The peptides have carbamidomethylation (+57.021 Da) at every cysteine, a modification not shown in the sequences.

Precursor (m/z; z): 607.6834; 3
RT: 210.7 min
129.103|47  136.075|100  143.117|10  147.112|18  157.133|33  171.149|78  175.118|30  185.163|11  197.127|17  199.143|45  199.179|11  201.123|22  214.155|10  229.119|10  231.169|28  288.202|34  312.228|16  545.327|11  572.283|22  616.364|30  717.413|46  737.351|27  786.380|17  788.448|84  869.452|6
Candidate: VVILTGYSSIATAVEAVK (90%)
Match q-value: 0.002 | Neutral mass: 1820.028 Da | Stretches of unproven order: L4-I10, V14-V17
Peak annotations:
* 136.075 = imm(Y)
* 788.448 = y8+
* 171.149 = a2+
* 129.103 = y1-H2O+
* 717.413 = y7+
* 199.143 = b2+
* 616.364 = y6+
* 201.123 = internal-SI
* 147.112 = y1+
* 312.228 = b3+
* 545.327 = y5+
* 229.119 = internal-VE

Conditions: The sample material stems from Pseudomonas putida KT2440. Sample details: strain: PaW85 (KT2440 isogenic); material: whole cells; genotype: rluA deletion; medium: M9 glucose + casamino acids; time: mid-log phase. Proteins were digested with trypsin. Data acquired on LTQ Orbitrap XL.